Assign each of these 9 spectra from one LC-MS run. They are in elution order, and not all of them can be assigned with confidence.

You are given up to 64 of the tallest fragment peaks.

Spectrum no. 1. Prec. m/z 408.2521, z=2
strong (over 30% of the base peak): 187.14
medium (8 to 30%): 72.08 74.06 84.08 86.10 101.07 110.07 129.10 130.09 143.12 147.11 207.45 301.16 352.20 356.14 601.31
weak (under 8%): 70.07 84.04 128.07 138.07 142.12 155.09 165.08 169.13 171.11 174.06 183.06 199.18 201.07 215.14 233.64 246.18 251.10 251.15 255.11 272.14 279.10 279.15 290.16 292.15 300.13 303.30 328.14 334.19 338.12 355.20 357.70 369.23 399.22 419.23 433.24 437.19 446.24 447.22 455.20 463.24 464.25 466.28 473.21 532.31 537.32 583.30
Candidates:
1. VALVTGQK (medium, 65%)
2. something else (very low, 35%)
Marked peaks:
| m/z | ion |
|---|---|
| 72.08 | V immonium |
| 74.06 | T immonium |
| 84.04 | Q-NH3 immonium |
| 84.08 | K-NH3 immonium |
| 86.10 | L/I immonium |
| 101.07 | Q immonium |
| 129.10 | y1-H2O |
| 130.09 | y1-NH3 |
| 143.12 | a2 |
| 147.11 | y1 |
| 171.11 | b2 |
| 433.24 | y4 |
| 532.31 | y5 |

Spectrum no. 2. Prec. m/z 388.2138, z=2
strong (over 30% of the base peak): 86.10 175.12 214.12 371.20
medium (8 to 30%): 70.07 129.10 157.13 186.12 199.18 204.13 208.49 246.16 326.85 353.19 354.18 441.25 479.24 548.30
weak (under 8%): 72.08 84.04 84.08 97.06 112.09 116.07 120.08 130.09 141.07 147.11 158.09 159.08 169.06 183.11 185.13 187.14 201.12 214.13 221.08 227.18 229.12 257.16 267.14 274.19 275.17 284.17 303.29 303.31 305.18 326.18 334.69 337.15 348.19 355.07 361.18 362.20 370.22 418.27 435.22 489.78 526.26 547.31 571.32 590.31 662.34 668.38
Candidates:
1. LDELSAK (medium, 80%)
2. something else (very low, 20%)
Marked peaks:
| m/z | ion |
|---|---|
| 84.04 | E-H2O immonium |
| 84.08 | K-NH3 immonium |
| 86.10 | L/I immonium |
| 129.10 | y1-H2O |
| 130.09 | y1-NH3 |
| 147.11 | y1 |
| 201.12 | a2 |
| 229.12 | b2 |
| 305.18 | y3 |
| 418.27 | y4 |
| 547.31 | y5 |
| 662.34 | y6 |

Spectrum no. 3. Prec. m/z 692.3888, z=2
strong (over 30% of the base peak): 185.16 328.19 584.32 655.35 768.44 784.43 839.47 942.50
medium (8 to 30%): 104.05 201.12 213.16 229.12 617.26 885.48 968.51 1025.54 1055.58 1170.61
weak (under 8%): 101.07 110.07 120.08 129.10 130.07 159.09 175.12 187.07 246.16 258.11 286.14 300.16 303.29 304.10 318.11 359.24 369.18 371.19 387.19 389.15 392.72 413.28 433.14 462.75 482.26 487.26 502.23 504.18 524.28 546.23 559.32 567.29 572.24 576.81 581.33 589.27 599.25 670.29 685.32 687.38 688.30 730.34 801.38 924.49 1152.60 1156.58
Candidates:
1. QLEGRLQAEALR (low, 60%)
2. something else (low, 40%)
Marked peaks:
| m/z | ion |
|---|---|
| 101.07 | a1 |
| 175.12 | y1 |
| 300.16 | int LEG |
| 359.24 | y3 |
| 371.19 | b3 |
| 559.32 | y5 |
| 567.29 | b5-NH3 |
| 584.32 | b5 |
| 687.38 | y6 |
| 1025.54 | b9 |
Probable second peptide in the scan: LDMGEALAPPSQR (2+, m/z 692.85): b2 229.12, y4 487.26, b5 546.23, b6 617.26, y6 655.35, b7 730.34, y7 768.44, b8 801.38, y8 839.47, y9 968.51, y11 1156.58

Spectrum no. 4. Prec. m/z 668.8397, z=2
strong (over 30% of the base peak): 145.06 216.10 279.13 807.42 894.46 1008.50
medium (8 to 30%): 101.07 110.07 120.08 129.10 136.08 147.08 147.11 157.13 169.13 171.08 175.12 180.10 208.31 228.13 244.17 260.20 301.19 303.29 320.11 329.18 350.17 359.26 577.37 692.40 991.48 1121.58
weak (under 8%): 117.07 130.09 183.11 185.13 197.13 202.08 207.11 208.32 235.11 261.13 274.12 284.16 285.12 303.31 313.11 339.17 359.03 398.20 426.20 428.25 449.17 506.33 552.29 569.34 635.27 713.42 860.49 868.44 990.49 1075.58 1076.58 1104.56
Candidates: unassigned

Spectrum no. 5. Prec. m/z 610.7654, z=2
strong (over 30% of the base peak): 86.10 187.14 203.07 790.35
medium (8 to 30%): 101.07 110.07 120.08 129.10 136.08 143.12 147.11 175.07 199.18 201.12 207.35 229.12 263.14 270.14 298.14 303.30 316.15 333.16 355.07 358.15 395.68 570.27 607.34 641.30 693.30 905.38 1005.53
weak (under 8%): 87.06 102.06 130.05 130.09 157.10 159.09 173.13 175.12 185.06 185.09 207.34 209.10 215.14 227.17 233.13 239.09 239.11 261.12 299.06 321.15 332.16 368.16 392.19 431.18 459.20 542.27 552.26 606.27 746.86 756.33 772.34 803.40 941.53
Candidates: unidentified

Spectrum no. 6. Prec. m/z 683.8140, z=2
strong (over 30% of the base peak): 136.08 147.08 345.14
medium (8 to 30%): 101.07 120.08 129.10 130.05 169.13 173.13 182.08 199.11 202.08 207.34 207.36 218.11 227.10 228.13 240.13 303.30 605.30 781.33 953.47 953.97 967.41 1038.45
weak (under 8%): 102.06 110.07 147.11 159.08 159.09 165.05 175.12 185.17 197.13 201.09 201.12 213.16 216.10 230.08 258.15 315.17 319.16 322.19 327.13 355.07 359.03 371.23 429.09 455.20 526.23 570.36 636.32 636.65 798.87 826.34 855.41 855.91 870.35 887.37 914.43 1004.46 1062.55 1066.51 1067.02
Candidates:
1. ISQAWC[Methylthio]ETNLR (medium, 80%)
2. something else (very low, 20%)
Marked peaks:
| m/z | ion |
|---|---|
| 101.07 | Q immonium |
| 102.06 | E immonium |
| 159.09 | W immonium |
| 173.13 | a2 |
| 175.12 | y1 |
| 201.12 | b2 |
| 781.33 | y6 |
| 967.41 | y7 |
| 1038.45 | y8 |

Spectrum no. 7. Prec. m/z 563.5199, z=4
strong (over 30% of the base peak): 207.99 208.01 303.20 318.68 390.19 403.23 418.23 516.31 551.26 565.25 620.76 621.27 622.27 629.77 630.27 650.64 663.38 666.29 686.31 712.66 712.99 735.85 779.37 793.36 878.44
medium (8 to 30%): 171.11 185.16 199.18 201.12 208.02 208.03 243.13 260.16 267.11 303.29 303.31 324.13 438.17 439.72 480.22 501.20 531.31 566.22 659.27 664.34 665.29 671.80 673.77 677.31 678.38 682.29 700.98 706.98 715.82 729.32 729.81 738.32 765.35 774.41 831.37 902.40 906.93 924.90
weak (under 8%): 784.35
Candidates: no confident match

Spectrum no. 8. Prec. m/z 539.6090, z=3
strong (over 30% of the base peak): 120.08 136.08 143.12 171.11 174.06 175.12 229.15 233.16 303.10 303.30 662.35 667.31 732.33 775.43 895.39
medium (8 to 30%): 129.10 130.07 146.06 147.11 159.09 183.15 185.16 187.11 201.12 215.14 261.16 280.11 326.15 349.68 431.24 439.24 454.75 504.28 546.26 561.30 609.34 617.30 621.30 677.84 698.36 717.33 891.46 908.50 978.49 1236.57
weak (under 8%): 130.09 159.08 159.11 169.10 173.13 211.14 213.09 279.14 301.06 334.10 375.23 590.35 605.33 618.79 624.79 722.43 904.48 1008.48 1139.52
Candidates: no confident match

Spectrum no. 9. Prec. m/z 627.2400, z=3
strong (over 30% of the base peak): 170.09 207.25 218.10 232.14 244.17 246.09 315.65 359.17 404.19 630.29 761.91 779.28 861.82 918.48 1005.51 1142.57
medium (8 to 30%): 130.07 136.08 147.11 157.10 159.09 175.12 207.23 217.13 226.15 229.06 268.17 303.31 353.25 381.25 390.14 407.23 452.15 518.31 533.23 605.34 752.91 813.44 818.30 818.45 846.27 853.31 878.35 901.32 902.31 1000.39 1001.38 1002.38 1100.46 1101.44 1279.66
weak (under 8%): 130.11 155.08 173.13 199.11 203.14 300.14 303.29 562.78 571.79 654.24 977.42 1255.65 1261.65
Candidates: not identified

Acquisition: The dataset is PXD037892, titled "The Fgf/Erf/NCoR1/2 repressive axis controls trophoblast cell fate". Species of origin: Mus musculus. Sample details: strain: TSGFP trophoblast stem cell line; material: trophoblast stem cells; genotype: Tbl1x-3xFlag overexpression; treatment: PD0325901; dose: 3 µM; extract: anti-FLAG co-immunoprecipitation of nuclear extract, on-bead digest; method: Q Exactive HF. The peptides come from proteins digested with trypsin. The experiment used HCD for fragmentation.